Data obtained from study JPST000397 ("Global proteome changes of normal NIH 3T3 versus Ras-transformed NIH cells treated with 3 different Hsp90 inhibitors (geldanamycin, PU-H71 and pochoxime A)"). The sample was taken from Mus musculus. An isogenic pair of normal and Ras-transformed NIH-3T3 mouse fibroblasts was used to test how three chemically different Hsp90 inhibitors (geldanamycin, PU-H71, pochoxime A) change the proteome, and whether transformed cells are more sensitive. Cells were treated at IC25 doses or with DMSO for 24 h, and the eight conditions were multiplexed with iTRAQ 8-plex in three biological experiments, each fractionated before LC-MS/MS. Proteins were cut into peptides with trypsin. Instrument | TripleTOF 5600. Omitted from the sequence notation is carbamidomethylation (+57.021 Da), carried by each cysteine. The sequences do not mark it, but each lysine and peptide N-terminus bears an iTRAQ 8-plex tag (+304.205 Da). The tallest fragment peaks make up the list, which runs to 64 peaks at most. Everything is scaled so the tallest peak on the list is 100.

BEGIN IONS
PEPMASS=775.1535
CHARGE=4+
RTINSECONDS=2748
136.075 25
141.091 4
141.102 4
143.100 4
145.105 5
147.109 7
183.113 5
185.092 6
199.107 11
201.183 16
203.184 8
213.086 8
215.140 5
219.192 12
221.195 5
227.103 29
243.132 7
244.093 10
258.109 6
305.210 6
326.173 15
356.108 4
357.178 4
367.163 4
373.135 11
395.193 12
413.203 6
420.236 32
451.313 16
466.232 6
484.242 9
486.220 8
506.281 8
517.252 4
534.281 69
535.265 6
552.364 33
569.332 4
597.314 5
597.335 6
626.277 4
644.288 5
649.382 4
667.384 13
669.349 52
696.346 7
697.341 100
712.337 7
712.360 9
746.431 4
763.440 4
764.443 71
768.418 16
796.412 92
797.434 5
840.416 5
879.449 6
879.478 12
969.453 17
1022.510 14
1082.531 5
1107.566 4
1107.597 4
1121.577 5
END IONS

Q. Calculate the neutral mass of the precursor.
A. The m/z less the proton mass (1.00728), all multiplied by 4, is 3096.585 Da.

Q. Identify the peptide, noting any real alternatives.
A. DNYVPEVSALDQEIIEVDPDTK [firm, 99%]

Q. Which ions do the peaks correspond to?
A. {"Y immonium": 136.075, "int. DP-CO": 185.092, "int. PE-CO": 199.107, "int. DP": 213.086, "int. EI-CO": 215.140, "int. PE": 227.103, "int. EI": 243.132, "int. DQ": 244.093, "int. QE": 258.109, "intact tag": 305.210, "int. LDQ": 357.178, "int. DQE": 373.135, "int. PEVS": 413.203, "b1": 420.236, "y1": 451.313, "int. PEVSA": 484.242, "int. LDQE": 486.220, "a2": 506.281, "b2-NH3": 517.252, "b2": 534.281, "y2": 552.364, "y3-H2O": 649.382, "y3": 667.384, "a3": 669.349, "b3": 697.341, "y4-H2O": 746.431, "y4": 764.443, "a4": 768.418, "b4": 796.412, "y5": 879.478, "b6": 1022.510, "y7": 1107.597, "b7": 1121.577}

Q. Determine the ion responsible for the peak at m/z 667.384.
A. m/z 667.384 is labelled y3, which refers to the last 3 residues (DTK), charge 1+.

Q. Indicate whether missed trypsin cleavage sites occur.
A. Zero missed sites.